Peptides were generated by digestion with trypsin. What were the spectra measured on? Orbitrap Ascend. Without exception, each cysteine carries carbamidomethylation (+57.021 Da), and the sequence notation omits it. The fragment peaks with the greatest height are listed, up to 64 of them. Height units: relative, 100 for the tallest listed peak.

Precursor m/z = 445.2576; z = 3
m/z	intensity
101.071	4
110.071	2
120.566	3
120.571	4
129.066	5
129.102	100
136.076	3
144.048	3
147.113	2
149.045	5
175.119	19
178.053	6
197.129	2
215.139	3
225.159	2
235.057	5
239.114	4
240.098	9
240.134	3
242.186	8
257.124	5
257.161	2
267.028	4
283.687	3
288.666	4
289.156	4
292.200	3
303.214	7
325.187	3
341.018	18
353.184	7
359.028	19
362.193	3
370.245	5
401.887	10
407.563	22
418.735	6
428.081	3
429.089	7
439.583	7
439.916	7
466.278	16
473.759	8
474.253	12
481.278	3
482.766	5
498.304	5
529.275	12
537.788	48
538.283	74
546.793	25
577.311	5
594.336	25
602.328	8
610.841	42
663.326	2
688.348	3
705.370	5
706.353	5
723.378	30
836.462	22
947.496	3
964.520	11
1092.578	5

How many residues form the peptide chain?
A total of 10 residues.

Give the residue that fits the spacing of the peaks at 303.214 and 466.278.
For a gap of 163.064, the match is tyrosine (Y), with residue mass 163.063.

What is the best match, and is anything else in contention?
IKQQIEQYKR - 0.99

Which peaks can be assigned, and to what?
Q immonium at 101.071 | Y immonium at 136.076 | y1 at 175.119 | b2-NH3 at 225.159 | b2 at 242.186 | internal QQ at 257.124 | internal KQ at 257.161 | y4-NH3^2 at 289.156 | y2 at 303.214 | y5-H2O^2 at 353.184 | y5^2 at 362.193 | b3 at 370.245 | y9^3 at 407.563 | y6^2 at 418.735 | precursor-NH3^3 at 439.583 | precursor-NH3^3 isotope at 439.916 | y3 at 466.278 | y7-H2O^2 at 473.759 | y7-NH3^2 at 474.253 | b4-NH3 at 481.278 | y7^2 at 482.766 | b4 at 498.304 | y8-H2O^2 at 537.788 | y8-NH3^2 at 538.283 | y8^2 at 546.793 | y4-NH3 at 577.311 | y4 at 594.336 | y9-NH3^2 at 602.328 | y9^2 at 610.841 | y5-H2O at 705.370 | y5-NH3 at 706.353 | y5 at 723.378 | y6 at 836.462 | y7-NH3 at 947.496 | y7 at 964.520 | y8 at 1092.578